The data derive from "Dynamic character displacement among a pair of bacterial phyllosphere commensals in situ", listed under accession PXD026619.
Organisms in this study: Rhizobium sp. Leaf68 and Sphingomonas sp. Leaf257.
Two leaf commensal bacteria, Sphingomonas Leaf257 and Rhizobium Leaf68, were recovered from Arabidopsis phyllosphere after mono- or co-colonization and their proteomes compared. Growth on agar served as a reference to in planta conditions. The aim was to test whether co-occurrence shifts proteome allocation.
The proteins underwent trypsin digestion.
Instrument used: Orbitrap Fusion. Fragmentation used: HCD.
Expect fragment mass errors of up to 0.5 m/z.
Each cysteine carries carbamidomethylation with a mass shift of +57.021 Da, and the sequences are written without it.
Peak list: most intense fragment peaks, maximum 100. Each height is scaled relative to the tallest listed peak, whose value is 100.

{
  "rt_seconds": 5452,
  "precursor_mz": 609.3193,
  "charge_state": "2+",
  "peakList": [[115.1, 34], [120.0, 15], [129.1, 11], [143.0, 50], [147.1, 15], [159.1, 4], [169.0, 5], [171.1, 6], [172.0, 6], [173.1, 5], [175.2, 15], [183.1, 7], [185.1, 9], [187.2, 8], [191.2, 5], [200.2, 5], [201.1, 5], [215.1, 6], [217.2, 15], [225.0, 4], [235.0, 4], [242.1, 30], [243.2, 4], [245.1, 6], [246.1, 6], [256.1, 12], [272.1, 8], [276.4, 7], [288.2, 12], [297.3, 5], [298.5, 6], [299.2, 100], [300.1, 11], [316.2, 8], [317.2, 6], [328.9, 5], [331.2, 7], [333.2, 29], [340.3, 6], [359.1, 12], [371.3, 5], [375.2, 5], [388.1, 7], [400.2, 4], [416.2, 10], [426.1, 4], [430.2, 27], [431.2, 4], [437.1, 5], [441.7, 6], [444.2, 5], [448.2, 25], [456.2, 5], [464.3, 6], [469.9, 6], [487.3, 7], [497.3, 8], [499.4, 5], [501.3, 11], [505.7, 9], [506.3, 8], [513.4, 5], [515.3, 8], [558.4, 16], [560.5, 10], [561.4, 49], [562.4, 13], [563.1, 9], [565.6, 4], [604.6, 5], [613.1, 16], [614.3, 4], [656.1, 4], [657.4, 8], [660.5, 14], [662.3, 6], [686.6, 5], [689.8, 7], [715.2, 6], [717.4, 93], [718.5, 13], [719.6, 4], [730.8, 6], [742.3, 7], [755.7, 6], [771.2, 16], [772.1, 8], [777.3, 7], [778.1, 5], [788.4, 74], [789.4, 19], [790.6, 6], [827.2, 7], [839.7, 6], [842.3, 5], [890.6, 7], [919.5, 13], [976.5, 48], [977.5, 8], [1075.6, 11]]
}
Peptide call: (+43.01)-VVGMAGVLDSAR
Match confidence: 90%
Alternative assignments: none
Modified residues: carbamylation on the N-terminus
Calculated mass: 1216.6234 Da
Precursor mass error: +0.5 ppm
Observed mass: 1216.624 Da
Marked peaks: 299.2 -> b(3), 717.4 -> y(7), 788.4 -> y(8), 143.0 -> b(1), 561.4 -> y(5), 976.5 -> y(10), 115.1 -> a(1), 242.1 -> b(2), 333.2 -> y(3), 430.2 -> b(4) or y(4)-18, 448.2 -> y(4), 789.4 -> y(8) M+1, 558.4 -> b(6), 175.2 -> y(1), 660.5 -> y(6), 919.5 -> y(9), 718.5 -> y(7) M+1, 562.4 -> y(5) M+1, 359.1 -> y(7)(2+), 501.3 -> b(5), 1075.6 -> y(11), 977.5 -> y(10) M+1, 657.4 -> b(7), 316.2 -> y(3)-17, 246.1 -> y(2)